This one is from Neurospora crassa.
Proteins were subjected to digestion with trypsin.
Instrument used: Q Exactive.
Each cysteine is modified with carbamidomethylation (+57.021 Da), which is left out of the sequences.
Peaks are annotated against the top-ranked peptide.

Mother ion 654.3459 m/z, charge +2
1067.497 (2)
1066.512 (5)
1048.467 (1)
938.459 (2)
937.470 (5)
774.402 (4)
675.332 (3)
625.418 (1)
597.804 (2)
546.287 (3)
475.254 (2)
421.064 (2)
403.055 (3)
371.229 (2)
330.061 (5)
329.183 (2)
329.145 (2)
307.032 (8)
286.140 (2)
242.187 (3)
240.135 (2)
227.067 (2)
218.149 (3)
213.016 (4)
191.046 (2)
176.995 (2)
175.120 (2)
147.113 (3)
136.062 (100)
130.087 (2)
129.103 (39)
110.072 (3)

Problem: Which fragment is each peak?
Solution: 147.11 [y1 +K] | 218.15 [y2 +A] | 475.25 [y4 +QE] | 546.29 [y5 +A] | 675.33 [y6 +E] | 774.40 [y7 +V] | 937.47 [y8 +Y] | 1066.51 [y9 +E] | 597.80 [y10++ +K] | 242.19 [b2 +IK] | 371.23 [b3 +E] | 129.10 [y1-H2O] | 130.09 [y1-NH3] | 329.18 [y3-H2O]

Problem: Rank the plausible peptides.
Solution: {"IKEYVEAQEAK": 0.99}

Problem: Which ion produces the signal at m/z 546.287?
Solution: The ion y5 gives the peak at m/z 546.287; it corresponds to the last 5 residues (AQEAK), charge 1+.

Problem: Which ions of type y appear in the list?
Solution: y1, y2, y4, y5, y6, y7, y8, y9 and y10.

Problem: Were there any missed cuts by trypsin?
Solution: Cleavage was missed after K2, for a total of 1.

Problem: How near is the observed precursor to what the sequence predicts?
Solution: Compared with the calculated m/z (654.3457), the error amounts to +0.3 ppm.